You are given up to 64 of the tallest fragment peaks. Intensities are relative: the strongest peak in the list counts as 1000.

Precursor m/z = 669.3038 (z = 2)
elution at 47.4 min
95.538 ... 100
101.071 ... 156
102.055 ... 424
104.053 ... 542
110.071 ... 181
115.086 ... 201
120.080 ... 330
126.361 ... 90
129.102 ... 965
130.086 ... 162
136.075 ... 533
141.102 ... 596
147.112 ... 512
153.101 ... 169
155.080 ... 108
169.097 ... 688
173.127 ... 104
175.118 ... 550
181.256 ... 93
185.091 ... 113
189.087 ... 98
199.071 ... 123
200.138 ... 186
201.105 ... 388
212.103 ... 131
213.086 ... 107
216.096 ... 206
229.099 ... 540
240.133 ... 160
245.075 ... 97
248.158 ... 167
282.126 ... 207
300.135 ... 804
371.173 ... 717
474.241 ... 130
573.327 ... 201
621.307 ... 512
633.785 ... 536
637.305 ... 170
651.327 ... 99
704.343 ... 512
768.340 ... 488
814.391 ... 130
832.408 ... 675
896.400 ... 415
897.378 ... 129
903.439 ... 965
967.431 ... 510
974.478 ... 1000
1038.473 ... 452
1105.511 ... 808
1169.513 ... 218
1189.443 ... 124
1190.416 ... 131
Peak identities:
- y1 +R, 175.118
- y5, 474.241
- y6 +F, 621.307
- y7 +M[Oxidation], 768.340
- y8 +Q, 896.400
- y9 +A, 967.431
- y10 +A, 1038.473
- y11 +M, 1169.513
- y12²⁺ +P, 633.785
- b2 +AP, 169.097
- b3 +M, 300.135
- b4 +A, 371.173
- y7-CH4SO, 704.343
- y9-CH4SO, 903.439
- y10-CH4SO, 974.478
- y11-CH4SO, 1105.511
- b3-H2O, 282.126
- a2, 141.102
- prec-CH4SO²⁺, 637.305
- int. PM-CO, 201.105
- int. PM, 229.099
- imm Q, 101.071
- imm M, 104.053
- imm F, 120.080
Likeliest peptide: APMAAQM[Oxidation]FGNAGR
How sure: highly likely
PTMs: oxidation on M7
Molecular formula: C55H88N18O17S2
Matched intensity: 65%
Bond coverage: 9 of 12
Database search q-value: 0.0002
Precursor neutral mass: 1336.593 Da
Residues whose order the peaks leave open: G9-G12

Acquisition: The specimen is from Mytilus edulis. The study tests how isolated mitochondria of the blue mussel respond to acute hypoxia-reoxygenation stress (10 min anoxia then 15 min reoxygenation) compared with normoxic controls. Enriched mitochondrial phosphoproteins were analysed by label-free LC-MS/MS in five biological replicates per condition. Experimental condition: material: digestive gland mitochondria; extract: phosphoprotein enrichment; treatment: normoxic control. The peptides come from proteins digested with trypsin. The experiment used Q Exactive as its mass spectrometer.